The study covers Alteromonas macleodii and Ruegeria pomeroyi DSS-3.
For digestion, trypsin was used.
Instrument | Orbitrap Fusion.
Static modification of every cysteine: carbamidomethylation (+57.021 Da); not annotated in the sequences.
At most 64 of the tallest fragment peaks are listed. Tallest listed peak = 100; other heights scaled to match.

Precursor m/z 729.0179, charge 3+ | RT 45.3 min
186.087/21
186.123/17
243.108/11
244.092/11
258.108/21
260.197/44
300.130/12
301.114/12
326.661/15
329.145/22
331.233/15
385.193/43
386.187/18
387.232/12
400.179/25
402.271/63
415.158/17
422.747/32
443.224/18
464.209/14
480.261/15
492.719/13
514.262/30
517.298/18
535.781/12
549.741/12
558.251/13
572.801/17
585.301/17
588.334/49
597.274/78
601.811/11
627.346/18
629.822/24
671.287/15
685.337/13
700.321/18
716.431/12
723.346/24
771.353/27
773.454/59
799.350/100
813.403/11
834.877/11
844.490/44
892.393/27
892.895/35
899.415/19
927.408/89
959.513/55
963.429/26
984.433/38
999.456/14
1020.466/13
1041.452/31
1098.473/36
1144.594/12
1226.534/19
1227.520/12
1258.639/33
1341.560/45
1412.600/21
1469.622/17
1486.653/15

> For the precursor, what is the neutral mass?
Using (m/z − 1.00728) × 3, the mass is 2184.032 Da.

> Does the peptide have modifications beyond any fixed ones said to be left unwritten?
No, none to report.

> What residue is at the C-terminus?
Lysine, i.e. K.

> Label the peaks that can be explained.
- 260.197: y2
- 331.233: y3
- 402.271: y4
- 517.298: y5
- 588.334: y6
- 716.431: y7
- 773.454: y8
- 387.232: y8 2+
- 844.490: y9
- 422.747: y9 2+
- 959.513: y10
- 480.261: y10 2+
- 1144.594: y12
- 572.801: y12 2+
- 1258.639: y14
- 629.822: y14 2+
- 385.193: b5
- 597.274: b7
- 799.350: b9
- 400.179: b9 2+
- 927.408: b10
- 464.209: b10 2+
- 984.433: b11
- 492.719: b11 2+
- 1041.452: b12
- 1098.473: b13
- 549.741: b13 2+
- 1226.534: b14
- 1341.560: b15
- 671.287: b15 2+
- 1412.600: b16
- 1469.622: b17
- 834.877: b19 2+
- 892.393: b20 2+
- 963.429: b22 2+
- 535.781: y11-NH3 2+
- 685.337: y15-NH3 2+
- 771.353: a9
- 899.415: a10
- 723.346: precursor-NH3 3+
- 186.087: int(QG)
- 186.123: int(GK)
- 243.108: int(QGG)
- 244.092: int(QD)
- 258.108: int(ADA)
- 300.130: int(QGGG)
- 301.114: int(GQD)
- 329.145: int(ADAA)
- 892.895: b20 2+ 13C

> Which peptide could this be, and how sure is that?
  GGGGRPDMAQGGGQDAGKADAAIK (prob. 0.99)

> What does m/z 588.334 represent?
m/z 588.334 corresponds to y6, i.e. the last 6 residues (ADAAIK), charge 1+.

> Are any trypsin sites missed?
The number of missed sites is 1: after K18.

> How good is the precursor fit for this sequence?
Since the calculated m/z is 729.0187, the error works out to -1.1 ppm.

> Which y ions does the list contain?
y2, y3, y4, y5, y6, y7, y8, y9, y10, y12 and y14.